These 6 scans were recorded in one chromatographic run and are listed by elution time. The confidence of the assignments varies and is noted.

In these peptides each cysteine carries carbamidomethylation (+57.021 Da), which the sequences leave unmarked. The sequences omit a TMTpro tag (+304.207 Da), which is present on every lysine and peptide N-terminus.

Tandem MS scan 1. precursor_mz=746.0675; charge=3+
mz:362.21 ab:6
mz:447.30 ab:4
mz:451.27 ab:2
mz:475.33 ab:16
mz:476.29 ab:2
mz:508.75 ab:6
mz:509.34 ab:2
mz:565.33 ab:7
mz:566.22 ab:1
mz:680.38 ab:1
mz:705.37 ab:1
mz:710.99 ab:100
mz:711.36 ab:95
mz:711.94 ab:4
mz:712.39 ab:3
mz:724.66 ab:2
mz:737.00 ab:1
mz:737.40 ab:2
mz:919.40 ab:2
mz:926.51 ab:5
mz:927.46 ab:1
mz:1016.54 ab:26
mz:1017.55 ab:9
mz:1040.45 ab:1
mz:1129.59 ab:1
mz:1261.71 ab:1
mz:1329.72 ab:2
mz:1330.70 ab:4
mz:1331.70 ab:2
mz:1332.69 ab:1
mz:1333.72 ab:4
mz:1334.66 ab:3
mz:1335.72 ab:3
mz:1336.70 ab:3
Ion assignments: nothing assigned
What it could be: no confident match

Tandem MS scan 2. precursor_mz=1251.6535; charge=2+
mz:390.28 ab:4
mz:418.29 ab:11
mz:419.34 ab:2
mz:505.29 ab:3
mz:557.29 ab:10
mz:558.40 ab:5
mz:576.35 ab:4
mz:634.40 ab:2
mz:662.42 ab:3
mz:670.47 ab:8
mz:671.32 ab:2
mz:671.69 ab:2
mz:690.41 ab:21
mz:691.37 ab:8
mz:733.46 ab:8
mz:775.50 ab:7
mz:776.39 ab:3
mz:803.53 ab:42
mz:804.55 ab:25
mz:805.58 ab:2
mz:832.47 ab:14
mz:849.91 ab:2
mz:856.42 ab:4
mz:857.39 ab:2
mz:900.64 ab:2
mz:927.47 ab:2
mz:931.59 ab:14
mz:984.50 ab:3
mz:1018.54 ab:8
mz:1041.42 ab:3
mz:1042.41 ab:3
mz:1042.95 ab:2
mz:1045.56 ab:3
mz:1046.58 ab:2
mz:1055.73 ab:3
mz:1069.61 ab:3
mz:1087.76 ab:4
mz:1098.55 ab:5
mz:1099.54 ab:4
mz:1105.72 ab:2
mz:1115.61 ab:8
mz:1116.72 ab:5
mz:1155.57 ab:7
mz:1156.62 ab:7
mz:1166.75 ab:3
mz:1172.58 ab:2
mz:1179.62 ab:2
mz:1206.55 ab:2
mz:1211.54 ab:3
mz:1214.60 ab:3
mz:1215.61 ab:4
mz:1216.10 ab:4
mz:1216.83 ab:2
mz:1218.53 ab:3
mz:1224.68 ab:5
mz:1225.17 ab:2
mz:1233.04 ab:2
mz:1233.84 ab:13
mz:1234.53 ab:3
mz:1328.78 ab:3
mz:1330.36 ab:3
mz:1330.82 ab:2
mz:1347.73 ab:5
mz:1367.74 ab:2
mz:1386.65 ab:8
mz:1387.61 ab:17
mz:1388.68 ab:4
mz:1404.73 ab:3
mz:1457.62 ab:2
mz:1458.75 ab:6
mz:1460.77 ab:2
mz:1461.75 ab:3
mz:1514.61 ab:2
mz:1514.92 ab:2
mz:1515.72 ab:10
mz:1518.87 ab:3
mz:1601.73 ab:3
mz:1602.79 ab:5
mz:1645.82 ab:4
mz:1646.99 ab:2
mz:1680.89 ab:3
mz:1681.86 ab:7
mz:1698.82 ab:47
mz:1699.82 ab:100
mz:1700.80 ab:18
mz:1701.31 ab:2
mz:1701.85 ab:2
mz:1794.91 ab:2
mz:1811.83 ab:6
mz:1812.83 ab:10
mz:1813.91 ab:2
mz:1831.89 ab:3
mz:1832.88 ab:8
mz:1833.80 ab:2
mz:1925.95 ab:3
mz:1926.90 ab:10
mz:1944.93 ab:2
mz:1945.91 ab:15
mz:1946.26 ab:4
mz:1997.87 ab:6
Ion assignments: nothing assigned
What it could be: not identified

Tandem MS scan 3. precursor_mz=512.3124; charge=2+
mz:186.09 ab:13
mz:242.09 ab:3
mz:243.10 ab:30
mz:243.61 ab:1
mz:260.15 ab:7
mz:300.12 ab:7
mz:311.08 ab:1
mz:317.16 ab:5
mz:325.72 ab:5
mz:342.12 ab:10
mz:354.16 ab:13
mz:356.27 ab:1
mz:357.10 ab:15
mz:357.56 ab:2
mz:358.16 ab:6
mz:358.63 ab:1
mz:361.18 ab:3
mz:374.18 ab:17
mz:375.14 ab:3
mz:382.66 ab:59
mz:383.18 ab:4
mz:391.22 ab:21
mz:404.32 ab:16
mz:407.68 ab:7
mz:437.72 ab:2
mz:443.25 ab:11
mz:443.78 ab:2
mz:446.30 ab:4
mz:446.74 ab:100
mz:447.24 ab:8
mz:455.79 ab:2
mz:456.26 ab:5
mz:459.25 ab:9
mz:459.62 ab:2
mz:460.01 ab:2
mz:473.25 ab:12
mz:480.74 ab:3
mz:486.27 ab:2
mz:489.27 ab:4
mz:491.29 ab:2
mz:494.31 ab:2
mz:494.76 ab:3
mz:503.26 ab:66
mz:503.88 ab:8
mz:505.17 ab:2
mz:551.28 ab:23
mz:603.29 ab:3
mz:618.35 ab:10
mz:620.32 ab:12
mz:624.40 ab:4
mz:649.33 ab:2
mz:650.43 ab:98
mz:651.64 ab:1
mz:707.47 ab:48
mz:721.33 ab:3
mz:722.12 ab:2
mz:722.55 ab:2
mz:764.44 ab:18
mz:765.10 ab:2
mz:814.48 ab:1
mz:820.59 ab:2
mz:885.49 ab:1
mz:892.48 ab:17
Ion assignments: nothing assigned
What it could be: unassigned

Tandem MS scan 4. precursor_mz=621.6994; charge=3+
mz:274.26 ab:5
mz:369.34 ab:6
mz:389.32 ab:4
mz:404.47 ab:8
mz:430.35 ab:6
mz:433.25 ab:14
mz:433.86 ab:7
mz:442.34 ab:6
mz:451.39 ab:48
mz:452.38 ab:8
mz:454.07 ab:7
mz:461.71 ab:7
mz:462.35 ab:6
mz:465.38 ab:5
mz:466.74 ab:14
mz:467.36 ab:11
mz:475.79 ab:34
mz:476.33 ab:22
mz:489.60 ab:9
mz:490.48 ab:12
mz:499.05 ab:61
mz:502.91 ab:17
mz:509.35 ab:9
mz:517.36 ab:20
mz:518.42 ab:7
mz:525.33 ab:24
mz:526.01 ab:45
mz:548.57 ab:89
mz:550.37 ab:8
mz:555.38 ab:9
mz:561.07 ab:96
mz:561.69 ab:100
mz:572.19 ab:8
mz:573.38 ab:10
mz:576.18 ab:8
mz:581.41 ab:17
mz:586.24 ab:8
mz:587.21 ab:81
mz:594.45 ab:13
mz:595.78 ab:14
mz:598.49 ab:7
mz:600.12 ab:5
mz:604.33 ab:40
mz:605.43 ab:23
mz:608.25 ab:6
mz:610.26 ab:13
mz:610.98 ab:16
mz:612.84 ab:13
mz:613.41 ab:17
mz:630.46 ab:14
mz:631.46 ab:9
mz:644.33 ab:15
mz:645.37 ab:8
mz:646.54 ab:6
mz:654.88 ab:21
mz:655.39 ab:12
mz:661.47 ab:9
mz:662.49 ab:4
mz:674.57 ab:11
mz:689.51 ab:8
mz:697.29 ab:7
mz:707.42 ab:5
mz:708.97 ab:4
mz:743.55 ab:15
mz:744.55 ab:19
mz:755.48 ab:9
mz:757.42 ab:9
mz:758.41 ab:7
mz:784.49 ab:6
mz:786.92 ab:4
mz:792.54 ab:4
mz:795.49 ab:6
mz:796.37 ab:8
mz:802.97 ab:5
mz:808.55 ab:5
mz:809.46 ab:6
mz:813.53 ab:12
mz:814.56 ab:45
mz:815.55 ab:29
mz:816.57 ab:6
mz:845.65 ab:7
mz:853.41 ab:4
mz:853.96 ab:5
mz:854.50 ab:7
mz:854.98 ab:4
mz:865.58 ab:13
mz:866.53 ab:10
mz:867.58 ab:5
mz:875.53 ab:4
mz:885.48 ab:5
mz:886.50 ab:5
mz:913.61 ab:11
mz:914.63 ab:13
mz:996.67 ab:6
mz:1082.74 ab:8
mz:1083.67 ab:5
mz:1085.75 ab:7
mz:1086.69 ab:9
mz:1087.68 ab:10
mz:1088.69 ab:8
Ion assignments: y4 = 430.35; b5^2+ = 475.79; y5 = 517.36; y5 13C = 518.42; b6^2+ = 525.33; y10^2+ = 526.01; b7^2+ = 561.07; a2 = 587.21; y6-NH3 = 613.41; y6 = 630.46; y7 = 743.55; b4-H2O = 795.49; b4 = 813.53; y8 = 814.56; y8 13C = 815.55; y9 = 913.61
What it could be:
1. YFPTHVALLSAIAR (strong)

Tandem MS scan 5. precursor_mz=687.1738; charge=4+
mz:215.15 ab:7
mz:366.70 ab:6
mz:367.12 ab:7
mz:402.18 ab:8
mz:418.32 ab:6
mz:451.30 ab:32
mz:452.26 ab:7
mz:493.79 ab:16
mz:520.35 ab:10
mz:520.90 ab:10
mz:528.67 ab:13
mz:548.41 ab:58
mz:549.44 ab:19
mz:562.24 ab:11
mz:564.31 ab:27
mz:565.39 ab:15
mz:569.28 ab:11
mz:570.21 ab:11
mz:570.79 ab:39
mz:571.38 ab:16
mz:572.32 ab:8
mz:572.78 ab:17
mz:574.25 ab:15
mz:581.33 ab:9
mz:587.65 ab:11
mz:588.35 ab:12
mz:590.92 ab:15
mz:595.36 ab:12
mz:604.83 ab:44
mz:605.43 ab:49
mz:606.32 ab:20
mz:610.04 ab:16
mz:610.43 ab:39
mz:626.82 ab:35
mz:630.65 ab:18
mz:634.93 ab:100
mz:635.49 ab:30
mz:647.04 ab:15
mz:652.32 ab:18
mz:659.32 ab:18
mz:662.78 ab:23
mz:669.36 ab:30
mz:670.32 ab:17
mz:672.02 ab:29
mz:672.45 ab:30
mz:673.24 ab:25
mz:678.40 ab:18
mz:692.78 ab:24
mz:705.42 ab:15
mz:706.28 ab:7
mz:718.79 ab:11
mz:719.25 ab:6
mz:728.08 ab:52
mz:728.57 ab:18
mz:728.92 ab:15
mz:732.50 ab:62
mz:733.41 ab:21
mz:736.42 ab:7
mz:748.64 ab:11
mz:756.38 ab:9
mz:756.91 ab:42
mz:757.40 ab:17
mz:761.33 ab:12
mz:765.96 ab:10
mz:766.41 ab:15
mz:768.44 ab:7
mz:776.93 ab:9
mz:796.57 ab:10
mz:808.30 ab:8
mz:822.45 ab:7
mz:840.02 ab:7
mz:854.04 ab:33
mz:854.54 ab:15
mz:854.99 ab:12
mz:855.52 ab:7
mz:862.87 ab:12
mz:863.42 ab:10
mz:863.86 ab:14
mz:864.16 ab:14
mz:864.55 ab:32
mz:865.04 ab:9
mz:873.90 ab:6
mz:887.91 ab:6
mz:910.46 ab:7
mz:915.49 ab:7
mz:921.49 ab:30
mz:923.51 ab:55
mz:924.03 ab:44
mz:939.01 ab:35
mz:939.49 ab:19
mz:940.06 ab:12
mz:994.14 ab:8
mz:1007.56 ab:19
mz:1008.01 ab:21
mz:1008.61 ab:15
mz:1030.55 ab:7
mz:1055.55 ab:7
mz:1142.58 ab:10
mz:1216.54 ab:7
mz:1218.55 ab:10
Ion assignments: nothing assigned
What it could be: unidentified

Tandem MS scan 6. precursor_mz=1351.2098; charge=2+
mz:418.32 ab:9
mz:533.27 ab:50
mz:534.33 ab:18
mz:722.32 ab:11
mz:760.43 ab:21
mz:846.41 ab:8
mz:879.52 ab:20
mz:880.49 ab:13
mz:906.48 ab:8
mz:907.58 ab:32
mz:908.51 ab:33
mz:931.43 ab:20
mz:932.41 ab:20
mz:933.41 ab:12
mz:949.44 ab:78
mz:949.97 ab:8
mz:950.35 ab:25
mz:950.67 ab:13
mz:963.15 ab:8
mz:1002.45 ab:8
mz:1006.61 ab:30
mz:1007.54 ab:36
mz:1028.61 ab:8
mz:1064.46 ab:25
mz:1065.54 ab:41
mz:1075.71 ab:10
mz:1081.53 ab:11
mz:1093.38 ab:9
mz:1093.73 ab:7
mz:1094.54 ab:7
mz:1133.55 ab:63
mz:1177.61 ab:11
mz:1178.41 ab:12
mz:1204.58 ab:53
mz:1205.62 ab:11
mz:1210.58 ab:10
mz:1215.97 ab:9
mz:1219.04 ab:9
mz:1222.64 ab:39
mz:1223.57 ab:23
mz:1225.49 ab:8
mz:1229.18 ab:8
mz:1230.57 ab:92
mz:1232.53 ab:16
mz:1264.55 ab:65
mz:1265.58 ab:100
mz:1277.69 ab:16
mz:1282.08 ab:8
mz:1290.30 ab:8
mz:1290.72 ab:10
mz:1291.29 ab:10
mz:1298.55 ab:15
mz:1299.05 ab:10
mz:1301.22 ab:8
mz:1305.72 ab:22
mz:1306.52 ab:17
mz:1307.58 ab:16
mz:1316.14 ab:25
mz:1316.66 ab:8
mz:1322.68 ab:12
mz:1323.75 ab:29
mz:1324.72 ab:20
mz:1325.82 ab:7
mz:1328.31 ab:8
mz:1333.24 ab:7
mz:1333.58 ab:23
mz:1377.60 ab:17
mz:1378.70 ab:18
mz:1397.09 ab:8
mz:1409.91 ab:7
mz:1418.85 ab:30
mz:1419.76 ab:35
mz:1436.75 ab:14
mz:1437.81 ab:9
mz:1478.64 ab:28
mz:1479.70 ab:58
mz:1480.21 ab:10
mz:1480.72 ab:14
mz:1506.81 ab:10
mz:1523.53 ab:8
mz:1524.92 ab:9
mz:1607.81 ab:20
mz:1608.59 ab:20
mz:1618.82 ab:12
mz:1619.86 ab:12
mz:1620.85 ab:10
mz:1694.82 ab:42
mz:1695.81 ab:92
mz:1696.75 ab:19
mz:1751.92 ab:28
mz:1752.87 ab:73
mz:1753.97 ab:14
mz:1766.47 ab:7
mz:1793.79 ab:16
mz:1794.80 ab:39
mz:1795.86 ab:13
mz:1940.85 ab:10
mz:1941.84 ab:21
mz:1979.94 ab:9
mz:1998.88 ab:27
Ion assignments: nothing assigned
What it could be: unassigned

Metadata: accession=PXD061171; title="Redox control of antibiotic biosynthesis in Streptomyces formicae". The origin of the sample is Streptomyces formicae. Sample details: material: whole-cell biomass; medium: SFM agar; time: 5 days growth. Protein digestion was performed with trypsin. The peptide ions were fragmented by CID; the mass spectrometer was Orbitrap Eclipse. The fragment scans are low resolution (about ±0.5 m/z).